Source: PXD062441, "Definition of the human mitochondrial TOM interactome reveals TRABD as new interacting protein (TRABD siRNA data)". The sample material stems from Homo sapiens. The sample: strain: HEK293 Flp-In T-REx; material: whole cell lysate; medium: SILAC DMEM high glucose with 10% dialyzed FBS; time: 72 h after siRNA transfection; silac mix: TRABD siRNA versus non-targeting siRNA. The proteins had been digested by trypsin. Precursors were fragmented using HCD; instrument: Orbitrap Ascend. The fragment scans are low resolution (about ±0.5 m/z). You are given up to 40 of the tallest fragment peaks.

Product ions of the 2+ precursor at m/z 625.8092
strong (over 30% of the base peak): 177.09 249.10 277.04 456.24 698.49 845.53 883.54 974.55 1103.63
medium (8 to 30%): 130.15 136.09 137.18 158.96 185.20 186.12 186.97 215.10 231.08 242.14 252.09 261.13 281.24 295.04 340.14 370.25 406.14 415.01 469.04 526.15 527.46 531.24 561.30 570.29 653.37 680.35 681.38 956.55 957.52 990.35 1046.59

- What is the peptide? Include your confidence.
  FEEFQNTLSK[Label:13C(6)15N(2)] (99%)

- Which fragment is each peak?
  y2 (242.14) | y4 (456.24) | y5 (570.29) | y6 (698.49) | y7 (845.53) | y8 (974.55) | y9 (1103.63) | b2 (277.04) | b3 (406.14) | b5 (681.38) | y1-18 (137.18) | y6-18 (680.35) | y8-18 (956.55) | y8-17 (957.52) | a2 (249.10)

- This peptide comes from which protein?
  Alpha-taxilin (TXLNA, P40222), residues 394 to 403.

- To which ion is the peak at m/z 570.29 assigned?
  The peak at m/z 570.29 is assigned to y5, which represents the last 5 residues (NTLSK), charge 1+.

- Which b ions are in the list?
  b2, b3 and b5.